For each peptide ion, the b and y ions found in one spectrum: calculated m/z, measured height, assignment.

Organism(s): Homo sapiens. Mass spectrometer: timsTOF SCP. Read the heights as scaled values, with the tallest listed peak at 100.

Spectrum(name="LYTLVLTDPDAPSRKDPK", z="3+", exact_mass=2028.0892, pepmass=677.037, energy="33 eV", m_z=np.array([244.147, 244.166, 277.155, 378.202, 414.240, 449.759, 487.287, 491.286, 555.799, 590.355, 613.312, 643.389, 663.836, 703.439, 720.378, 730.421, 769.912, 771.912, 804.487, 826.454, 827.473, 876.978, 893.473, 898.510, 919.513, 958.510, 1013.537, 1110.590, 1299.683]), int=np.array([10, 44, 13, 61, 25, 16, 12, 17, 47, 39, 21, 15, 71, 8, 100, 14, 67, 25, 18, 46, 24, 47, 23, 14, 8, 9, 11, 26, 8]), ann=["y4++", "y2+", "b2+", "b3+", "y7++", "y8++", "y4+", "b4+", "y10++", "b5+", "y11++", "y5+", "y12++", "b6+", "y13++", "y6+", "y14++", "b14++", "b7+", "y15++", "y7+", "y16++", "b16++", "y8+", "b8+", "y17++", "y9+", "y10+", "b12+"])

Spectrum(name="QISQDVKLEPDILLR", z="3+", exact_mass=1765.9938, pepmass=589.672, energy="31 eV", m_z=np.array([288.203, 514.371, 548.840, 726.451, 855.493]), int=np.array([100, 91, 96, 47, 60]), ann=["y2+", "y4+", "y9++", "y6+", "y7+"])

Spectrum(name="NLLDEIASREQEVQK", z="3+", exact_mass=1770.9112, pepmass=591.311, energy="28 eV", m_z=np.array([228.134, 341.218, 374.240, 456.245, 502.262, 503.282, 537.781, 585.288, 594.323, 658.844, 716.357, 772.899, 829.441, 1003.517, 1074.554, 1187.638]), int=np.array([21, 57, 37, 22, 52, 12, 54, 20, 47, 18, 39, 100, 62, 33, 37, 25]), ann=["b2+", "b3+", "y3+", "b4+", "y8++", "y4+", "y9++", "b5+", "y10++", "y11++", "y12++", "y13++", "y14++", "y8+", "y9+", "y10+"])

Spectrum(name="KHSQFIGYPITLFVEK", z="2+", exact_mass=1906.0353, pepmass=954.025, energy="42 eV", m_z=np.array([276.155, 353.193, 375.224, 522.292, 628.320, 736.424, 741.404, 946.561, 961.489, 1166.646]), int=np.array([100, 96, 61, 62, 12, 84, 50, 73, 33, 56]), ann=["y2+", "b3+", "y3+", "y4+", "b5+", "y6+", "b6+", "y8+", "b8+", "y10+"])

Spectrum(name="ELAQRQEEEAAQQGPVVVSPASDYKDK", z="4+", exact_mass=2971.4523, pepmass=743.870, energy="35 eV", m_z=np.array([390.235, 462.227, 592.781, 628.299, 702.872, 731.383, 756.358, 784.869, 795.412, 894.960, 923.447, 984.474, 1010.479, 1113.517, 1184.554, 1511.708, 1589.817]), int=np.array([73, 67, 93, 62, 71, 45, 20, 100, 74, 60, 30, 39, 62, 50, 18, 7, 37]), ann=["y3+", "y8++", "b10++", "b11++", "y13++", "y14++", "b13++", "b14++", "y15++", "y17++", "y8+", "b8+", "y9+", "b9+", "b10+", "b13+", "y15+"])

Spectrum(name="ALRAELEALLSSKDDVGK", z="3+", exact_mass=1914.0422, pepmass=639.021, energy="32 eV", m_z=np.array([374.695, 392.222, 418.211, 427.740, 531.295, 533.257, 540.824, 566.814, 631.335, 654.393, 661.352, 748.384, 749.417, 752.399, 783.436, 806.931, 835.416, 854.473, 856.465, 884.976, 948.500, 967.557, 1061.584, 1080.641, 1167.673]), int=np.array([58, 61, 100, 83, 40, 41, 51, 47, 45, 43, 20, 31, 47, 51, 52, 36, 61, 24, 35, 40, 26, 40, 14, 29, 10]), ann=["y7++", "b7++", "y8++", "b8++", "y10++", "y5+", "b10++", "y11++", "y12++", "b6+", "y6+", "y7+", "b14++", "y14++", "b7+", "b15++", "y8+", "b8+", "b16++", "b17++", "y9+", "b9+", "y10+", "b10+", "b11+"])

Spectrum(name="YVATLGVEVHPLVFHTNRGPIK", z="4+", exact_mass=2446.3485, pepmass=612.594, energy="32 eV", m_z=np.array([263.139, 334.176, 357.250, 435.224, 461.764, 535.287, 535.299, 548.308, 641.375, 684.415, 689.890, 689.901, 758.431, 785.463, 807.965, 872.486, 922.021, 922.522, 950.531, 1007.073, 1057.597, 1069.590, 1378.795]), int=np.array([46, 47, 47, 30, 76, 54, 85, 50, 63, 18, 79, 73, 62, 73, 39, 49, 12, 20, 100, 50, 52, 46, 13]), ann=["b2+", "b3+", "y3+", "b4+", "y8++", "b10++", "y9++", "b5+", "y11++", "y6+", "b13++", "y12++", "y13++", "y7+", "y14++", "y15++", "y16++", "y8+", "y17++", "y18++", "y19++", "y9+", "y12+"])